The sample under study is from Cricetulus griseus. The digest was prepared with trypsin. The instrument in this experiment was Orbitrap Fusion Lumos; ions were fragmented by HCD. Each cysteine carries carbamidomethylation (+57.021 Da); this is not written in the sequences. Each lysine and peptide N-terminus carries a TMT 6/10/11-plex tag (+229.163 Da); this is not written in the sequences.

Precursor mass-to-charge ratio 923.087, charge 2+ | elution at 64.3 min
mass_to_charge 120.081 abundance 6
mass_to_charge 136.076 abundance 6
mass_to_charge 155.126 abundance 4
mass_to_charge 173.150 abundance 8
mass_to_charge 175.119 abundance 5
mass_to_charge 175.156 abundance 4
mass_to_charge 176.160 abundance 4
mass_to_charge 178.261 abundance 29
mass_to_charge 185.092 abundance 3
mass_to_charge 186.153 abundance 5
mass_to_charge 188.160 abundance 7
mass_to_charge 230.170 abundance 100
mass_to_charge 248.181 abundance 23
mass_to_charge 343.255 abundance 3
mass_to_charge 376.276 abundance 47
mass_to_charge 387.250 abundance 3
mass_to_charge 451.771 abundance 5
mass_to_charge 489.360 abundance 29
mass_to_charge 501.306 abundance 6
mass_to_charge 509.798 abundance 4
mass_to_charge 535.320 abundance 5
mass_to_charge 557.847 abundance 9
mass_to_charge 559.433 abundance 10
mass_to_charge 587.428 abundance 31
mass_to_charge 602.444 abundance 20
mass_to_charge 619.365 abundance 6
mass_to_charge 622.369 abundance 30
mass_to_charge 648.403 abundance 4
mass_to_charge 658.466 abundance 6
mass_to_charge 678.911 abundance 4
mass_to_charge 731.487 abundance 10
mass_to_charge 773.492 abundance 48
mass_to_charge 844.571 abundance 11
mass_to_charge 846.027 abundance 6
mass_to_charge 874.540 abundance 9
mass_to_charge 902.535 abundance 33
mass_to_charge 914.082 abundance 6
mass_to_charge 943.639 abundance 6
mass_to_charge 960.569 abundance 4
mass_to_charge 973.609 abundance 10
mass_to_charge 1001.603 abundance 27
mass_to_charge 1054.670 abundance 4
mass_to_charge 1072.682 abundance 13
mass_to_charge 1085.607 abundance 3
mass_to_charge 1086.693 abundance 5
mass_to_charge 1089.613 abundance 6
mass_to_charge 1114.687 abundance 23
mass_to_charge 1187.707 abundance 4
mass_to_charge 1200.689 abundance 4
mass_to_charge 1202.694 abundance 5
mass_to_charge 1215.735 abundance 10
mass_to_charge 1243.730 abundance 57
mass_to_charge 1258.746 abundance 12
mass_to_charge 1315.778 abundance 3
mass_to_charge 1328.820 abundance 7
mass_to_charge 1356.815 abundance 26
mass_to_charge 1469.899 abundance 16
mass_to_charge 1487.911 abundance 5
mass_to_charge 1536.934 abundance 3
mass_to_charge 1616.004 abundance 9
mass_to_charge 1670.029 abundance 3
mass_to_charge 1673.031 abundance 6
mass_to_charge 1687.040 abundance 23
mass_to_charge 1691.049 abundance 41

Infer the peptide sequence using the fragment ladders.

Precursor record: m/z 923.087 | charge 2+ | neutral mass 1844.159 Da.

y ladder, starting at 19.018 for water plus a proton, read from the C-terminus:
y1 376.276: +357.258 = K(+229.16)
y2 489.360: +113.084 = L/I
y3 602.444: +113.084 = L/I
y4 731.487: +129.043 = E
y5 844.571: +113.084 = L/I
y6 943.639: +99.068 = V
y7 1072.682: +129.043 = E
y8 1187.707: +115.025 = D
y9 1258.746: +71.039 = A
Remaining mass between the last y ion and MH+: 586.42 = K(+229.16) with the terminal +229.16

Take a proton (1.007) as the start and read the b series from the N-terminus:
b1 587.428: +586.421 = K(+229.16) with the terminal +229.16
b2 658.466: +71.038 = A
b3 773.492: +115.026 = D
b4 902.535: +129.043 = E
b5 1001.603: +99.068 = V
b6 1114.687: +113.084 = L/I
b7 1243.730: +129.043 = E
b8 1356.815: +113.085 = L/I
b9 1469.899: +113.084 = L/I
Final b -> MH+ less water: 357.26 = K(+229.16)

The assignment is KADEVLEILK, and calculation gives its mass as 1844.159 Da. Caveat: nothing in these steps tells L from I.

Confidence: 0.99
Matched peaks: 230.170 is tag ion, 376.276 is y1, 489.360 is y2, 501.306 is b5^2+, 557.847 is b6^2+, 559.433 is a1, 587.428 is b1, 602.444 is y3, 622.369 is b7^2+, 658.466 is b2, 678.911 is b8^2+, 731.487 is y4, 773.492 is b3, 844.571 is y5, 874.540 is a4, 902.535 is b4, 914.082 is precursor-H2O^2+, 943.639 is y6, 973.609 is a5, 1001.603 is b5, 1054.670 is y7-H2O, 1072.682 is y7, 1086.693 is a6, 1114.687 is b6, 1187.707 is y8, 1215.735 is a7, 1243.730 is b7, 1258.746 is y9, 1328.820 is a8, 1356.815 is b8, 1469.899 is b9